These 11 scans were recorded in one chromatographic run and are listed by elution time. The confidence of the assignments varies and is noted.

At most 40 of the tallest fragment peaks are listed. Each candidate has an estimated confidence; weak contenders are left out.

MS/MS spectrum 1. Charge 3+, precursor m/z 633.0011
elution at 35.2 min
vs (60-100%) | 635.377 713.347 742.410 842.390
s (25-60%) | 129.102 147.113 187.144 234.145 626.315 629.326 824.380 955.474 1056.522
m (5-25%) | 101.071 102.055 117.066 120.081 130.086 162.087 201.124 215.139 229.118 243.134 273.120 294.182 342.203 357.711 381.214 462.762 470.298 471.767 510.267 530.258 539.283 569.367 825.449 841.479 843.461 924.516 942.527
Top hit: (+57.02)-SQKEVLVTIESSGTFSK 60% or another sequence or form 40%
Observed mass: 1895.981 Da
Marked peaks: imm. Q = 101.071, imm. E = 102.055, a1 = 117.066, imm. F = 120.081, y1-H2O = 129.102, y1-NH3 = 130.086, y1 = 147.113, internal TI-CO = 187.144, internal VT = 201.124, internal TI = 215.139, internal EV = 229.118, y2 = 234.145, internal IE = 243.134, b2 = 273.120, internal EVL = 342.203, y3 = 381.214, b8-H2O 2+ = 462.762, internal KEVL = 470.298, b8 2+ = 471.767, b4 = 530.258, y5 = 539.283, y6 = 626.315, b5 = 629.326, y7 = 713.347, b6 = 742.410, y8-H2O = 824.380, b7 = 841.479, y8 = 842.390, b8-H2O = 924.516, b8 = 942.527, y9 = 955.474, y10 = 1056.522

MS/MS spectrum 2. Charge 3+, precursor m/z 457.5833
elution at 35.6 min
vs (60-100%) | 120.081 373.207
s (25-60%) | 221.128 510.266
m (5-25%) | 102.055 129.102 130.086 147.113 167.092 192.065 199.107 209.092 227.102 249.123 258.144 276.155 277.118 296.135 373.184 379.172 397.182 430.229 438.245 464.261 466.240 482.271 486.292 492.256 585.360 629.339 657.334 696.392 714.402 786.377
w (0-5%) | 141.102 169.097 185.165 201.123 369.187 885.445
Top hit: (+57.02)-HTTIFEVLPEK 55% or H(+57.02)TTIFEVLPEK 20% or another sequence or form 25%
These differ only in where the modification sits.
Observed mass: 1369.728 Da
Marked peaks for the leading candidate: imm. E = 102.055, imm. F = 120.081, y1-H2O = 129.102, y1-NH3 = 130.086, y1 = 147.113, a1 = 167.092, internal PE-CO = 199.107, internal PE-H2O = 209.092, internal PE = 227.102, internal FE-CO = 249.123, y2-H2O = 258.144, y2 = 276.155, internal FE = 277.118, b2 = 296.135, a3 = 369.187, y3 = 373.207, b3-H2O = 379.172, b3 = 397.182, a4 = 482.271, y4 = 486.292, b4-H2O = 492.256, b4 = 510.266, y5 = 585.360, a5 = 629.339, b5 = 657.334, y6-H2O = 696.392, y6 = 714.402, b6 = 786.377, b7 = 885.445

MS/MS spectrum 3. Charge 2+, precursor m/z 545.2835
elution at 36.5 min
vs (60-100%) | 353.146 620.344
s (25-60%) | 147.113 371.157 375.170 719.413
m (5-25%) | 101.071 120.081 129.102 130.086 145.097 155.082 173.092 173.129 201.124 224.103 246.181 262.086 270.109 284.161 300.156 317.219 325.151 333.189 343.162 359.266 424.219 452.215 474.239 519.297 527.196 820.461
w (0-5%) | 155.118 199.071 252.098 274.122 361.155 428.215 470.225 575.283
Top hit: ES(-18.01)ATVTC(+57.02)LVK 50% or E(-18.01)SATVTC(+57.02)LVK 35%
These differ only in where the modification sits.
Protein: Immunoglobulin heavy constant mu (Ighm, P01872); Observed mass: 1088.552 Da
Marked peaks for the leading candidate: y1-H2O = 129.102, y1-NH3 = 130.086, internal AT-CO = 145.097, y1 = 147.113, internal AT-H2O = 155.082, internal AT = 173.092, internal TV-CO = 173.129, b2 = 199.071, internal TV = 201.124, y2 = 246.181, b3-H2O = 252.098, internal TC(+57.02) = 262.086, b3 = 270.109, internal C(+57.02)L = 274.122, a4 = 343.162, b4-H2O = 353.146, y3 = 359.266, internal VTC(+57.02) = 361.155, b4 = 371.157, internal TC(+57.02)L = 375.170, b5-H2O = 452.215, b5 = 470.225, internal VTC(+57.02)L = 474.239, y4 = 519.297, y5 = 620.344, y6 = 719.413, y7 = 820.461

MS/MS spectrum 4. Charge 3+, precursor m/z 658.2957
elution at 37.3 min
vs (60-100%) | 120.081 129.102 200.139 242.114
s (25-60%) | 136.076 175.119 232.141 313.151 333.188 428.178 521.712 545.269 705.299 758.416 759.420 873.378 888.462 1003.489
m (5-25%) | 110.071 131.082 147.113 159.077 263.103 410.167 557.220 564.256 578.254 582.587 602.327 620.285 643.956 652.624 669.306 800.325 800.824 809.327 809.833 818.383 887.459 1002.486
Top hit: NLKQEDFELLC(+57.02)PDGTR with a calcium ion in place of two protons (+37.947 Da) (unlocalised) 90%
Observed mass: 1971.865 Da
Marked peaks: imm. F = 120.081, internal GT-CO = 131.082, internal GT = 159.077, y1 = 175.119, a2 = 200.139, internal DF = 263.103, y3 = 333.188, b8 2+ = 521.712, y5 = 545.269, b9 2+ = 578.254, y14 3+ = 582.587, y15 3+ = 620.285, p-NH3 3+ = 652.624, y6 = 705.299, y13-H2O 2+ = 800.325, y13-NH3 2+ = 800.824, y13 2+ = 809.327, y13 2+ M+1 = 809.833, y7 = 818.383, y14 2+ = 873.378

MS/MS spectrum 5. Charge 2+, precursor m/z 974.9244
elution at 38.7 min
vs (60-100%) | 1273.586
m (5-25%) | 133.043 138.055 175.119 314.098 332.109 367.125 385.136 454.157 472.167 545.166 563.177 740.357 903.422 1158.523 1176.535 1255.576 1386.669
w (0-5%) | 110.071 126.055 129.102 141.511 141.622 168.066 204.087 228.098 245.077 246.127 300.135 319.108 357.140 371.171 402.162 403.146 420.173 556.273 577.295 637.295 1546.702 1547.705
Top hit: EDSAC(+57.02)IPW(+15.99)AYYSTVDR 70% or another sequence or form 30%
Observed mass: 1947.834 Da
Marked peaks: imm. C(cam) = 133.043, y1 = 175.119, b2 = 245.077, internal PW(+15.99) = 300.135, b3-H2O = 314.098, internal SAC(+57.02) = 319.108, b3 = 332.109, internal PW(+15.99)A = 371.171, b4-H2O = 385.136, b4 = 403.146, b5-H2O = 545.166, b5 = 563.177, y5 = 577.295, y10 2+ = 637.295, y6 = 740.357, y7 = 903.422, y9-H2O = 1158.523, y9 = 1176.535, y10-H2O = 1255.576, y10 = 1273.586, y11 = 1386.669, y12 = 1546.702, y12 M+1 = 1547.705

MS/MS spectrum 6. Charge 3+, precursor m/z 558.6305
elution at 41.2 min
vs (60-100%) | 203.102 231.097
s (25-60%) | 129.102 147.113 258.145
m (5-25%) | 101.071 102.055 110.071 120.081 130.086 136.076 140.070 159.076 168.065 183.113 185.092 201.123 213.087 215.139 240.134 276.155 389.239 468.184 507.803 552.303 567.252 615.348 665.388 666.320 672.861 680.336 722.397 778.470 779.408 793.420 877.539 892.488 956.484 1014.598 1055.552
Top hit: TEVN(+0.98)TNHVLIYIEK 95%
Matched intensity: 73%; Protein: Pregnancy zone protein (Pzp, Q61838); Observed mass: 1672.870 Da
Marked peaks: imm. E = 102.055, imm. H = 110.071, y1-H2O = 129.102, y1-NH3 = 130.086, imm. Y = 136.076, y1 = 147.113, a2 = 203.102, b2-H2O = 213.087, b2 = 231.097, y2-H2O = 258.145, y2 = 276.155, y3 = 389.239, internal N(+0.98)TNH = 468.184, y8 2+ = 507.803, y4 = 552.303, y10 2+ = 615.348, y5 = 665.388, y11 2+ = 672.861, y12 2+ = 722.397, y6 = 778.470, y7 = 877.539, y8 = 1014.598

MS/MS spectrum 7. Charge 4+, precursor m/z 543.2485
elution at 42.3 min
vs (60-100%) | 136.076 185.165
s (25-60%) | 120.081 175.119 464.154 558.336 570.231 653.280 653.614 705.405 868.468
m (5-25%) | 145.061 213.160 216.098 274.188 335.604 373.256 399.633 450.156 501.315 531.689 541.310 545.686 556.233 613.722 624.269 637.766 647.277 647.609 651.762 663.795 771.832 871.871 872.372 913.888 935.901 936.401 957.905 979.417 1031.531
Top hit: IVSGAAETDQEYYFGQVVR plus a calcium ion in place of two protons (+37.947 Da), site not determined 90%
Protein: Complement factor H (Cfh, P06909); Observed mass: 2168.965 Da
Marked peaks: imm. F = 120.081, imm. Y = 136.076, internal SG = 145.061, y1 = 175.119, a2 = 185.165, b2 = 213.160, internal SGA = 216.098, y2 = 274.188, y3 = 373.256, y4 = 501.315, y5-NH3 = 541.310, y5 = 558.336, y6 = 705.405, y12 2+ = 771.832, y7 = 868.468, y14 2+ = 871.871, y14 2+ M+1 = 872.372, y16 2+ = 935.901, y16 2+ M+1 = 936.401, y17 2+ = 979.417, y8 = 1031.531

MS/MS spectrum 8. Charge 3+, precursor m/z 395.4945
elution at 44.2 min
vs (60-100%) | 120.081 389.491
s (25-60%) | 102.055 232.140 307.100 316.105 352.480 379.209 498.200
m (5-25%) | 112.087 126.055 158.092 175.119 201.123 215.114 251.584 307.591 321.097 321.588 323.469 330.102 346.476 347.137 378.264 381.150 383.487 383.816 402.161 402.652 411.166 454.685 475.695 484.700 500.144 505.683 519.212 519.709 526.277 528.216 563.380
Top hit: ESFQEFFGR and a calcium ion in place of two protons (+37.947 Da), position not fixed by the fragments 90%
Protein: Serum amyloid A-2 protein (Saa2, P05367); Observed mass: 1183.462 Da
Marked peaks: a1 = 102.055, imm. R-NH3 = 112.087, imm. F = 120.081, y1-NH3 = 158.092, y1 = 175.119, y2-NH3 = 215.114, y2 = 232.140, y7 3+ = 323.469, y5 2+ = 347.137, y8 3+ = 352.480, y3 = 379.209, p-H2O 3+ = 389.491, y6-H2O 2+ = 402.161, y6-NH3 2+ = 402.652, y6 2+ = 411.166, y7-H2O 2+ = 475.695, y7 2+ = 484.700, y8-H2O 2+ = 519.212, y8-H2O 2+ M+1 = 519.709, y4 = 526.277, y8 2+ = 528.216

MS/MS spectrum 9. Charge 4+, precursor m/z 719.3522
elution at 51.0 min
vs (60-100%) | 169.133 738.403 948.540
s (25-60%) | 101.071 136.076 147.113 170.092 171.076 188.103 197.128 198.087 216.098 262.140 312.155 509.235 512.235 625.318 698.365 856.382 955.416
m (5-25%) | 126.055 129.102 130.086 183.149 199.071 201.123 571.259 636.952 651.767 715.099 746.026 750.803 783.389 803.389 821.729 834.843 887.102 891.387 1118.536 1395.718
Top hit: not identified
Observed mass: 2873.380 Da

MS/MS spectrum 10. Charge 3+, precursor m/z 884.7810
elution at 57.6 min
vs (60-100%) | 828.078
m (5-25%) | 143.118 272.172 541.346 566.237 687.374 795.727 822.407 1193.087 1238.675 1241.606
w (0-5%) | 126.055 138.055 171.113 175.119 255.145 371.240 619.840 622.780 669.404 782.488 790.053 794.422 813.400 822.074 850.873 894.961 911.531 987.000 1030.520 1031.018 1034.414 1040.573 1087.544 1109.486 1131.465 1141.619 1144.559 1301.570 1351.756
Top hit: AVPPNNSNAAEVDLPTEELQGLVPR plus a sodium ion in place of a proton (+21.982 Da), site not determined 90%
Protein: Coagulation factor XIII A chain (F13a1, Q8BH61); Observed mass: 2651.321 Da
Marked peaks: a2 = 143.118, b2 = 171.113, y1 = 175.119, y2-NH3 = 255.145, y2 = 272.172, y3 = 371.240, y5 = 541.346, y11 2+ = 619.840, y6 = 669.404, y7 = 782.488, y14 2+ = 794.422, y22 3+ = 795.727, y23 3+ = 828.078, y8 = 911.531, y18 2+ = 987.000, y19 2+ = 1030.520, y19 2+ M+1 = 1031.018, y9 = 1040.573, y20 2+ = 1087.544, y10 = 1141.619, y21 2+ = 1144.559, y22 2+ = 1193.087, y11 = 1238.675, y23 2+ = 1241.606, b13 = 1301.570, y12 = 1351.756

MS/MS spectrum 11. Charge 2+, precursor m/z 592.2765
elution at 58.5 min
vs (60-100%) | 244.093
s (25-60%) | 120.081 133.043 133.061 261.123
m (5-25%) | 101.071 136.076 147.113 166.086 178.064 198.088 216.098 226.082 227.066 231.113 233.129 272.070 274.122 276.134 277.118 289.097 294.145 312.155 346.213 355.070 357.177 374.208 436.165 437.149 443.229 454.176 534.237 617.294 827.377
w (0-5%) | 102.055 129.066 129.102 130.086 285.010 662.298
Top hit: DQLPYIC(+57.02)QF 99%
Matched intensity: 80%; Protein: Tetranectin (Clec3b, P43025); Observed mass: 1182.538 Da; Specificity: one end was not made by the enzyme
Marked peaks: imm. Q = 101.071, imm. F = 120.081, imm. C(cam) = 133.043, imm. Y = 136.076, y1 = 166.086, a2 = 216.098, b2-H2O = 226.082, b2-NH3 = 227.066, internal PY-CO = 233.129, b2 = 244.093, internal PY = 261.123, internal IC(+57.02) = 274.122, y2-H2O = 276.134, y2-NH3 = 277.118, internal C(+57.02)Q = 289.097, y2 = 294.145, b3 = 357.177, internal LPY = 374.208, y3-H2O = 436.165, y3-NH3 = 437.149, y3 = 454.176, internal PYIC(+57.02) = 534.237, b5 = 617.294, internal PYIC(+57.02)Q = 662.298, y6 = 827.377

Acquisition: The sample was obtained from Mus musculus. Sample details: material: blood plasma. Digestion: trypsin. Fragmentation was done with HCD.